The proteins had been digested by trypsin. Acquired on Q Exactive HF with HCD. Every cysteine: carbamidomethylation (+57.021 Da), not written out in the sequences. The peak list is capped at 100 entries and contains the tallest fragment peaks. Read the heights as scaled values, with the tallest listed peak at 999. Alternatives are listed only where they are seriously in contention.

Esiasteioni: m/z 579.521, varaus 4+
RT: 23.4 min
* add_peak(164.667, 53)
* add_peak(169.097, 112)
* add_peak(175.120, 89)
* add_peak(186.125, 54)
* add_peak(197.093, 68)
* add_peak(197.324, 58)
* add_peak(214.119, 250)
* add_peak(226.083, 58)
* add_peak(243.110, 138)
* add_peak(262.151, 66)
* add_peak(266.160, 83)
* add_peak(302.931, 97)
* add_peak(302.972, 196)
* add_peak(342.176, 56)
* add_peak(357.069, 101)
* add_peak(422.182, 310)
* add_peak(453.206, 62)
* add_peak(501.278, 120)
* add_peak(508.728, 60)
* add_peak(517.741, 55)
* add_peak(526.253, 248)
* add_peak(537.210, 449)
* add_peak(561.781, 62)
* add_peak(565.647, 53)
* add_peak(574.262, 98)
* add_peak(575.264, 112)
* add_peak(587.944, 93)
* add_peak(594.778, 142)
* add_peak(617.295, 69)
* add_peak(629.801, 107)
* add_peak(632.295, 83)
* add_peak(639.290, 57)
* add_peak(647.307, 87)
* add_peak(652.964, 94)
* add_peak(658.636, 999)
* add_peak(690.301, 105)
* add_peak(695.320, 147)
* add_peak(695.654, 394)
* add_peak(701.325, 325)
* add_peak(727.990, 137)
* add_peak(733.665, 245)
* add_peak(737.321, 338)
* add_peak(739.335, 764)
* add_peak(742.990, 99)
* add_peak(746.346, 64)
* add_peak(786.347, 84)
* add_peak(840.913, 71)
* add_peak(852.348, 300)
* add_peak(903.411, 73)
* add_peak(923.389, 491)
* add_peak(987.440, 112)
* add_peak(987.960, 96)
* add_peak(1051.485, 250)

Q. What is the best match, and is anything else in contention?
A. VNQPDRECKHKADSLDCSR (0.99)

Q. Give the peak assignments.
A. 175.120 -> y1, 186.125 -> a2, 197.093 -> b2-NH3, 214.119 -> b2, 243.110 -> int NQ, 262.151 -> y2, 266.160 -> int KH, 342.176 -> b3, 422.182 -> y3, 517.741 -> y9-NH3^2, 526.253 -> y9^2, 537.210 -> y4, 575.264 -> precursor-NH3^4, 587.944 -> y14^3, 594.778 -> y10^2, 658.636 -> y16^3, 701.325 -> y17^3, 737.321 -> y6, 739.335 -> y18^3, 852.348 -> y7, 923.389 -> y8, 987.440 -> y16^2, 1051.485 -> y9

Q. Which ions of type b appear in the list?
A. b2 and b3.

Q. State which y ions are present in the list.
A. y1, y2, y3, y4, y6, y7, y8, y9, y10, y14, y16, y17 and y18.

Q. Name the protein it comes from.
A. Ribosome biogenesis protein BMS1 homolog (BMS1, Q14692), residues 718 to 736.